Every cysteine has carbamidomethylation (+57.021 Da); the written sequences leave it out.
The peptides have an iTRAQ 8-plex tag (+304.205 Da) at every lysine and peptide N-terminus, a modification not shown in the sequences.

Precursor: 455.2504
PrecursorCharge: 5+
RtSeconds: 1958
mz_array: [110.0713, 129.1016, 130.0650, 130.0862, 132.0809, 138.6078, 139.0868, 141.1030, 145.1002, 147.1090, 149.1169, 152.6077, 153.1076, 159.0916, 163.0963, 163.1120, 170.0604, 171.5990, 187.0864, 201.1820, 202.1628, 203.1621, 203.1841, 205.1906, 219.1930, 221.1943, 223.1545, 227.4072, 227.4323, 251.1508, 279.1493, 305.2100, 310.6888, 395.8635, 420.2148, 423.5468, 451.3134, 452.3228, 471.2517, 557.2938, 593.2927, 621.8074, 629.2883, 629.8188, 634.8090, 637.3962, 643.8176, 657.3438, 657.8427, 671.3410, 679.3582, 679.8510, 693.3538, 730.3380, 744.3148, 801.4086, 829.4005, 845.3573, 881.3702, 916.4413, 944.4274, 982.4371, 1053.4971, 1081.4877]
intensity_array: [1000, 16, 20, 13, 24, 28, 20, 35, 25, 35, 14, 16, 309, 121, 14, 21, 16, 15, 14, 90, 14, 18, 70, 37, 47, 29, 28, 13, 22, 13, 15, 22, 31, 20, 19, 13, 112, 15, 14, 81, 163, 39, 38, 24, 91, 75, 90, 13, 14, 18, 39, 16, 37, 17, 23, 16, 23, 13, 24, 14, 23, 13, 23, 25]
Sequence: HDIRDEDTVHIWK (prob. 99%)
Mods: only the fixed ones; Chemical formula: C87[13C]14H158N28[15N]2O29; Precursor mass error: -2.9 ppm; Backbone bonds with an ion: 7 of 12; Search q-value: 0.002; Measured neutral mass: 2271.216 Da
Fragment assignments: [(451.31, "y1"), (637.40, "y2"), (557.29, "b2"), (279.15, "b2^2"), (471.25, "b5^2"), (593.29, "b7^2"), (395.86, "b7^3"), (643.82, "b8^2"), (693.35, "b9^2"), (310.69, "y2-NH3^2"), (657.84, "y8-NH3^2"), (634.81, "b8-H2O^2"), (223.15, "HI-CO internal"), (251.15, "HI internal"), (110.07, "H immonium"), (159.09, "W immonium"), (305.21, "intact tag")]

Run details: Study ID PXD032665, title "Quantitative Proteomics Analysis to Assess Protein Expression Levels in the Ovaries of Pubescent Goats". In terms of species, the sample is from Capra hircus. Recorded for this sample: strain: Anhui white goat; material: ovary; itraq mix: prepubertal and pubertal ovaries. The enzyme used for digestion was trypsin. Data acquired on Q Exactive HF.